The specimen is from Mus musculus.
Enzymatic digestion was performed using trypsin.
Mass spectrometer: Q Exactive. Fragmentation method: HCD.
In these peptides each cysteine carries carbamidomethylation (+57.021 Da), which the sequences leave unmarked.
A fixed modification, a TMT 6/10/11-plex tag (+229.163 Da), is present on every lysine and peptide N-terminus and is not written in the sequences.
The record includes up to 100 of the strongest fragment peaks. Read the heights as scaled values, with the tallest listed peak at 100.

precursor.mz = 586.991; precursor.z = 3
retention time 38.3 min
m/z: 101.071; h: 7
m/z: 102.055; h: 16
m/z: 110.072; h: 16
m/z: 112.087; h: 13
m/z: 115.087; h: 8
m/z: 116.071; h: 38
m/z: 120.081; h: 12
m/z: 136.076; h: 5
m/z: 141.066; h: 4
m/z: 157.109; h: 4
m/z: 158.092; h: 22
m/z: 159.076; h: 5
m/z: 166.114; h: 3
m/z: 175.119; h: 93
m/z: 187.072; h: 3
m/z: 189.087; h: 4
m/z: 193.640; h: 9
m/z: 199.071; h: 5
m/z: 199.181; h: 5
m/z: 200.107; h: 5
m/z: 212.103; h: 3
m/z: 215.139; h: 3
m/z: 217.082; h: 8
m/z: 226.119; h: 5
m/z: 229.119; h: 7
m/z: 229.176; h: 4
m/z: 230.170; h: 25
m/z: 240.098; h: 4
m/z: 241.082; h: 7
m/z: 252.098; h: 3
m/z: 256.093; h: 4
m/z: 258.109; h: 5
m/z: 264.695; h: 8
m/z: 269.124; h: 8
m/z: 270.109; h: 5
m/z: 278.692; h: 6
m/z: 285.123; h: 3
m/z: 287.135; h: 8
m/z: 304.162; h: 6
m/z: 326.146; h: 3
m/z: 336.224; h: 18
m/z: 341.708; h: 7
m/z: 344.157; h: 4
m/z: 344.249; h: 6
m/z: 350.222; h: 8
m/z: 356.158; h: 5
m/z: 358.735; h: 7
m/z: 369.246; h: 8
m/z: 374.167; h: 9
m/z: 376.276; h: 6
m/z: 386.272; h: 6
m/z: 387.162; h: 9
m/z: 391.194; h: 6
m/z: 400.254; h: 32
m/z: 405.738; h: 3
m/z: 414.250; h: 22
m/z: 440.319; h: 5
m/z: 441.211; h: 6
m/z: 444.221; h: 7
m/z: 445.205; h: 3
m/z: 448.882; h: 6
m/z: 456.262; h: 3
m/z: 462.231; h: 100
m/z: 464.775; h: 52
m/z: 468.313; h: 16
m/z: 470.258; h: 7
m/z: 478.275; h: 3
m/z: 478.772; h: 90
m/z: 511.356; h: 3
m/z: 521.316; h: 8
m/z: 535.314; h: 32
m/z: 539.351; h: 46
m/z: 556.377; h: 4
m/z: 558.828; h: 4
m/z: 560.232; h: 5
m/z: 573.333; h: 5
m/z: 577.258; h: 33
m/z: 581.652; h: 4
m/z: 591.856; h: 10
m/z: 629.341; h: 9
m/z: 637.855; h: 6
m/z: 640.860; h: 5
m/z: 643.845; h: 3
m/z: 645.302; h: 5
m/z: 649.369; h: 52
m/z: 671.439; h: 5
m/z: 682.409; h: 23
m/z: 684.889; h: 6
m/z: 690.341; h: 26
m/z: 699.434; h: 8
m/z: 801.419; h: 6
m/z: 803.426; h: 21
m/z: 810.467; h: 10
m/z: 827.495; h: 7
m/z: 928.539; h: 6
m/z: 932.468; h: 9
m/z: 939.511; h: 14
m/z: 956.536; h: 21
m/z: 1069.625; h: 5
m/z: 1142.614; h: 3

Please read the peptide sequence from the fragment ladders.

Since the precursor at m/z 586.991 has charge 3+, its neutral mass is 1757.951 Da.

y ladder, read from the C-terminal end, beginning with water plus a proton (19.018):
y1 175.119: +156.101 = R
y2 304.162: +129.043 = E
y3 391.194: +87.032 = S
y4 462.231: +71.037 = A
y5 577.258: +115.027 = D
y6 690.341: +113.083 = L/I
y7 803.426: +113.085 = L/I
y8 932.468: +129.042 = E
Difference between MH+ and the last y ion: 826.49 = a stretch of undetermined residues

Here is the b series, read from the N-terminus and starting from a proton (1.007):
b1 386.272: +385.265 = R with the terminal +229.16
b3 556.377: +170.105 = a gap, perhaps A + V, or G + L/I
b4 699.434: +143.057 = E(+14.02)
b5 827.495: +128.061 = Q
b6 956.536: +129.041 = E
b7 1069.625: +113.089 = L/I

Partial sequence: R{170.105}E[Methyl]QELLDASER. Each L may be isoleucine.

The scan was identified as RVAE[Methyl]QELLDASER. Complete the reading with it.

VA accounts for the 170.105 gap (calc. 170.106).
The whole peptide comes to 1757.947 Da, against 1757.951 measured.

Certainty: fairly confident, 90%
Fragment annotation: {"immonium Q": 101.07, "immonium E": 102.06, "immonium R-NH3": 112.09, "int(AS-H2O)": 141.07, "y1-H2O": 157.11, "y1-NH3": 158.09, "int(AS)": 159.08, "y1": 175.12, "int(DA)": 187.07, "int(SE-CO)": 189.09, "b1(2+)": 193.64, "int(SE-H2O)": 199.07, "int(SE)": 217.08, "int(LD)": 229.12, "tag ion": 230.17, "int(QE-H2O)": 240.10, "int(QE)": 258.11, "b3(2+)": 278.69, "y2-NH3": 287.14, "y2": 304.16, "b4-NH3(2+)": 341.71, "b4(2+)": 350.22, "y3-NH3": 374.17, "b1": 386.27, "y3": 391.19, "b5-NH3(2+)": 405.74, "b5(2+)": 414.25, "y4-H2O": 444.22, "y4-NH3": 445.21, "y4": 462.23, "b2-NH3": 468.31, "b6-NH3(2+)": 470.26, "b6(2+)": 478.77, "b7(2+)": 535.31, "b3-NH3": 539.35, "b3": 556.38, "y5-NH3": 560.23, "y5": 577.26, "b8(2+)": 591.86, "b9-NH3(2+)": 640.86, "b9(2+)": 649.37, "a4": 671.44, "b4-NH3": 682.41, "b10(2+)": 684.89, "y6": 690.34, "b4": 699.43, "y7": 803.43, "b5-NH3": 810.47, "b5": 827.50, "a6": 928.54, "y8": 932.47, "b6-NH3": 939.51, "b6": 956.54, "b7": 1069.63}